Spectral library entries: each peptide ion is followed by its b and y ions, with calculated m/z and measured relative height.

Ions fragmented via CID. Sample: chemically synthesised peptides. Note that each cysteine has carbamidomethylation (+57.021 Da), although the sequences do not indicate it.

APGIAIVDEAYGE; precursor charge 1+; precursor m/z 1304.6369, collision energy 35
{410.240, 3} [b5] {523.324, 14} [b6] {622.392, 21} [b7]
{683.252, 2} [y6] {737.419, 24} [b8] {782.320, 5} [y7]
{866.462, 34} [b9] {895.404, 6} [y8] {937.499, 66} [b10]
{966.441, 6} [y9] {1079.526, 2} [y10] {1100.562, 100} [b11]
{1136.547, 12} [y11] {1157.584, 37} [b12] {1233.600, 5} [y12]

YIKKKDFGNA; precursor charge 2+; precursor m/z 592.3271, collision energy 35
{277.155, 25} [b2] {390.206, 6} [y7++] {408.188, 19} [y4]
{454.253, 100} [y8++] {533.345, 12} [b4] {547.803, 91} [b9++]
{651.310, 47} [y6] {776.466, 9} [b6] {779.405, 100} [y7]
{907.500, 62} [y8] {923.535, 16} [b7] {980.556, 9} [b8]

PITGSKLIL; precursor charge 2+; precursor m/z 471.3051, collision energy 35
{211.144, 28} [b2] {245.186, 5} [y2] {312.192, 9} [b3]
{349.216, 4} [b7++] {369.213, 2} [b4] {405.758, 39} [b8++]
{456.245, 2} [b5] {486.365, 2} [y4] {573.397, 3} [y5]
{584.340, 6} [b6] {630.419, 13} [y6] {697.424, 12} [b7]
{731.466, 100} [y7] {810.508, 19} [b8] {844.550, 4} [y8]

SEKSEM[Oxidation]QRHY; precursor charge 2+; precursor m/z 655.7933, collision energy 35
{217.082, 6} [b2] {319.140, 24} [y2] {354.647, 22} [b6++]
{375.671, 5} [y5++] {418.676, 12} [b7++] {432.209, 27} [b4]
{475.241, 8} [y3] {547.756, 72} [y8++] {565.256, 100} [b9++]
{603.300, 6} [y4] {612.277, 14} [y9++] {750.335, 24} [y5]
{879.378, 11} [y6] {966.410, 34} [y7] {992.447, 11} [b8]
{1129.505, 10} [b9]

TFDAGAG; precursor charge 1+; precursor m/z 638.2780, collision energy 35
{249.123, 2} [b2] {275.135, 3} [y4] {364.150, 6} [b3]
{390.162, 9} [y5] {435.187, 17} [b4] {492.209, 23} [b5]
{537.230, 1} [y6] {563.246, 100} [b6]

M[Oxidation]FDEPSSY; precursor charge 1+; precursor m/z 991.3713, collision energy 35
{295.111, 5} [b2] {356.145, 3} [y3] {410.138, 10} [b3]
{453.198, 100} [y4] {539.181, 77} [b4] {582.241, 10} [y5]
{636.233, 5} [b5] {697.268, 9} [y6] {723.265, 15} [b6]
{810.297, 44} [b7] {844.336, 2} [y7]